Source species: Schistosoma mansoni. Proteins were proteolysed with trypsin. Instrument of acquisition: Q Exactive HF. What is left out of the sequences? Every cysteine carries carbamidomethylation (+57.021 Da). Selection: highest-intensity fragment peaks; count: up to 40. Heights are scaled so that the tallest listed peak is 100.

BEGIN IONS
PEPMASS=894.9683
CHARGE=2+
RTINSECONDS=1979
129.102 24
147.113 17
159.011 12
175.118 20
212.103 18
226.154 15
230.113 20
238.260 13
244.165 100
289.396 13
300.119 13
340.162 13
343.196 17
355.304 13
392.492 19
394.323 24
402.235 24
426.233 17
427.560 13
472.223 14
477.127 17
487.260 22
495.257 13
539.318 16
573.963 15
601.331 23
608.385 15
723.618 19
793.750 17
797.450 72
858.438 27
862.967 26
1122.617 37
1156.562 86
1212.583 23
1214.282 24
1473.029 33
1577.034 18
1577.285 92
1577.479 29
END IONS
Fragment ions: y1 +K at 147.113, y2 +P at 244.165, y4 +SA at 402.235, y6 +AQ at 601.331, y8 +PV at 797.450, b3 +ASA at 230.113, b4 +L at 343.196, y1-H2O at 129.102, y2-H2O at 226.154, y11-CH4SO at 1122.617, b3-H2O at 212.103, b5-CH4SO at 426.233, b5-H2O at 472.223, b6-CH4SO at 539.318, p-CH4SO²⁺ at 862.967
Best candidate: ASALM(ox)LNM(ox)KPVAQSAPK
Conf.: good, 90%
PTMs: oxidation on M5 and oxidation on M8
Molecular formula: C76H133N21O24S2
Mass error: -3.0 ppm
Share of listed intensity explained: 42%
Backbone bonds with an ion: 7 of 16
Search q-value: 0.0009
Organism: Schistosoma mansoni
Measured neutral mass: 1787.922 Da